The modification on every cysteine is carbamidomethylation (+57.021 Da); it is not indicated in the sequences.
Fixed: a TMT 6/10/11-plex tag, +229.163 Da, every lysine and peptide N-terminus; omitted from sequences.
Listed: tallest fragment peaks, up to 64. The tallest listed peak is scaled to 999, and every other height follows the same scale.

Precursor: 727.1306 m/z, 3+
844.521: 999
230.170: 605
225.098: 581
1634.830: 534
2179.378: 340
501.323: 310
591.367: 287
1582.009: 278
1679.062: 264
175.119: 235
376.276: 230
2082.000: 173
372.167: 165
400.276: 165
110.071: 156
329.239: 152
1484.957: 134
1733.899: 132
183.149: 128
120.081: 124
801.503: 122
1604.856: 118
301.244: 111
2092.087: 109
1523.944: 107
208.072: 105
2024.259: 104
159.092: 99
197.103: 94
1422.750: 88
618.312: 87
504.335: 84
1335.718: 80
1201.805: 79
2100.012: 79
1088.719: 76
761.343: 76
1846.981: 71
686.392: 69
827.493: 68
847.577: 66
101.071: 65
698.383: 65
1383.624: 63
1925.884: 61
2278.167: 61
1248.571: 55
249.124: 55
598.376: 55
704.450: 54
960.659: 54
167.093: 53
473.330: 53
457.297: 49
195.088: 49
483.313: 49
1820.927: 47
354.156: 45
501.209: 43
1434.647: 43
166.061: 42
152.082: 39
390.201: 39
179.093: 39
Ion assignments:
ion	m/z
imm(Q)	101.071
tag ion	230.170
a1+	301.244
b1+	329.239
y1+	376.276
b2+	400.276
a3+	473.330
b3-H2O+	483.313
b3+	501.323
b4+	598.376
y3+	847.577
y4+	960.659
y5+	1088.719
y6+	1201.805
y9+	1484.957
y10+	1582.009
y11+	1679.062
p+	2179.378
Top hit: VATPPPSVLQLNKK [secure, 99%]
Modifications: only the fixed ones | Formula: C92[13C]12H178N21[15N]3O25 | Theoretical neutral mass: 2178.3709 Da | Error: -0.4 ppm | Share of listed intensity explained: 34% | Bonds covered: 10 of 13 | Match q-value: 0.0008 | Protein match: Tensin-3 (TNS3, Q68CZ2) | Position in protein: 1212-1225 | Organism: Homo sapiens

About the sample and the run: Source organism: Homo sapiens. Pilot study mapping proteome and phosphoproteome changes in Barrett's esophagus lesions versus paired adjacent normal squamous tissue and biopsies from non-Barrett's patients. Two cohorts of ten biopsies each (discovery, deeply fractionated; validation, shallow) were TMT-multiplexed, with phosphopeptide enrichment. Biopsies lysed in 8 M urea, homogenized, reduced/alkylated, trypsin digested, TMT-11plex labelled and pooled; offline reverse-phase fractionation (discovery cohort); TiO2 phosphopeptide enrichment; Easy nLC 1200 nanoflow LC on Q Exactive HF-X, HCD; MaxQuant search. Recorded for this sample: material: esophageal biopsy; multiplexed: Barrett's esophagus, paired adjacent normal and non-Barrett's control biopsies. Protease: trypsin. Measurements were performed with Q Exactive HF-X as the instrument. Charge deconvolution was applied to those fragments whose charge was readable.